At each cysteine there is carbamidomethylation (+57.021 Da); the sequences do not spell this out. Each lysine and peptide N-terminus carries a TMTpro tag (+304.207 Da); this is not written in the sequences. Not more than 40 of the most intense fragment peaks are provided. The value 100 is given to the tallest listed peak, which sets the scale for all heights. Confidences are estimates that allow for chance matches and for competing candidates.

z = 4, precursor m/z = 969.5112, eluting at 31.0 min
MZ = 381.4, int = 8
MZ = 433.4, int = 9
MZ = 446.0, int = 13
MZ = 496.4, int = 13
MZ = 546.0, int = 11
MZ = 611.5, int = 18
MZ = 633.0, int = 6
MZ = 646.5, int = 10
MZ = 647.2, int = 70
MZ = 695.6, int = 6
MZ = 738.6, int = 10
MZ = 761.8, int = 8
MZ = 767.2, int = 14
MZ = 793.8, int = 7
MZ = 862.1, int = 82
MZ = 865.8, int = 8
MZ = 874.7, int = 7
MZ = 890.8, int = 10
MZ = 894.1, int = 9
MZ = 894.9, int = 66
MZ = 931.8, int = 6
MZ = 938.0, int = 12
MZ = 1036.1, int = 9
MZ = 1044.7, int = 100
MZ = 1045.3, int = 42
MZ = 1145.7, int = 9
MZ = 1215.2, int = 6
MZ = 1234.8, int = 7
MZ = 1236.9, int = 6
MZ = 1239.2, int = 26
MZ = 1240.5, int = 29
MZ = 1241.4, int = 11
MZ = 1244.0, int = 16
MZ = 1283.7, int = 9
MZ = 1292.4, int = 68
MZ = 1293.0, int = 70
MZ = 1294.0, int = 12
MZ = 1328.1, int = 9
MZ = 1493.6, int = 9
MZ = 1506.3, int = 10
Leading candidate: QKPQMAPPVSDPENSQGPAAGSSDEPGKR
Est. probability: 0.99
Other contenders: none
Monoisotopic mass: 3874.0101 Da; From protein: Cell division cycle-associated protein 2 (CDCA2, Q69YH5); Location: 946-974; Taxon: Homo sapiens; Precursor neutral mass: 3874.016 Da; Order not shown by the fragments: P3-Q4, P8-V9, S10-D11, P12-E13, S15-Q16, P18-A20, G21-D24, P26-R29
Assignments: y4 at 761.8; y4(2+) at 381.4; y5 at 890.8; y5(2+) at 446.0; y9 at 1236.9; y12(2+) at 738.6; y13(2+) at 767.2; y15(2+) at 874.7; y16(2+) at 931.8; y18(2+) at 1044.7; y20(2+) at 1145.7; y22(2+) at 1244.0; y23(2+) at 1292.4; y23(3+) at 862.1; y24(2+) at 1328.1; b1 at 433.4; b2 at 865.8; b4(2+) at 546.0; b5(2+) at 611.5; b6 at 1293.0; b6(2+) at 647.2; b7(2+) at 695.6; b9(2+) at 793.8; b11(2+) at 894.9; b24(2+) at 1493.6; y3-18 at 646.5; b18-18(2+) at 1240.5; b6 isotope at 1294.0

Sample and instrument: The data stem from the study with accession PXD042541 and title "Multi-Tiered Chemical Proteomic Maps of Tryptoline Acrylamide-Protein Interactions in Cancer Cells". Biological source: Homo sapiens. The study maps protein targets of stereochemically defined, alkyne-tagged tryptoline acrylamide electrophiles (stereoprobes) in human cancer cells. It combines protein-directed and cysteine-directed activity-based protein profiling of compound-treated cells. Each run appears to combine several compound treatments in one multiplexed sample. Proteolysis was carried out with trypsin. For these spectra the fragmentation method was CID. Fragment masses are of low resolution, good to about 0.5 m/z.